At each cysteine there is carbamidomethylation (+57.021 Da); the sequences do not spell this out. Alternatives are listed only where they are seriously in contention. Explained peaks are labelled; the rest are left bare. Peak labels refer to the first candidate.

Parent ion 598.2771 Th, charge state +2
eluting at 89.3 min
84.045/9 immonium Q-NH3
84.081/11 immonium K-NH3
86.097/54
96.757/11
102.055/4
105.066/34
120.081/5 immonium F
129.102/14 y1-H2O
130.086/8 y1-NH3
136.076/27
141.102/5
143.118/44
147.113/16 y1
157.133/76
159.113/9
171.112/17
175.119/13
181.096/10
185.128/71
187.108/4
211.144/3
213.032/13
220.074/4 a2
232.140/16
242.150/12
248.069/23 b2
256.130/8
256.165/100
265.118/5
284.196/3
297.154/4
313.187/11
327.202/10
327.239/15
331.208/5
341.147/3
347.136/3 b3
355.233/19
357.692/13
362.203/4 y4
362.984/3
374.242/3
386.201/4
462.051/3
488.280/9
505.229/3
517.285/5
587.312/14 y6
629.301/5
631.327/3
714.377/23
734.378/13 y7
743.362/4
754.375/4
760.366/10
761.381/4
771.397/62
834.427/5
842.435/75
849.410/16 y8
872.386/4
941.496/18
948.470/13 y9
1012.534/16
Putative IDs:
1. SCVDFPQAGSK: 90%
Chemical formula: C50H78N14O18S; Precursor mass error: +4.8 ppm; Matched intensity: 15%; Protein match: Uncharacterized protein (TRIADDRAFT_53953, B3RMH2); Neutral mass: 1194.540 Da; Order not fixed by the main ion series: S1-C2, P6-Q7, A8-S10
Probably co-isolated: AIAVAGPENQVK [z=2] - b2 185.128, b3 256.165, b4 355.233, y3 374.242, y4 488.280, y6 714.377, y7 771.397, y8 842.435, y9 941.496, y10 1012.534

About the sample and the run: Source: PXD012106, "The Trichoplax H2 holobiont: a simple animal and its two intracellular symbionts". Sample from Trichoplax sp. H2. The protease used was trypsin. Note that the data were acquired on Q Exactive with HCD fragmentation.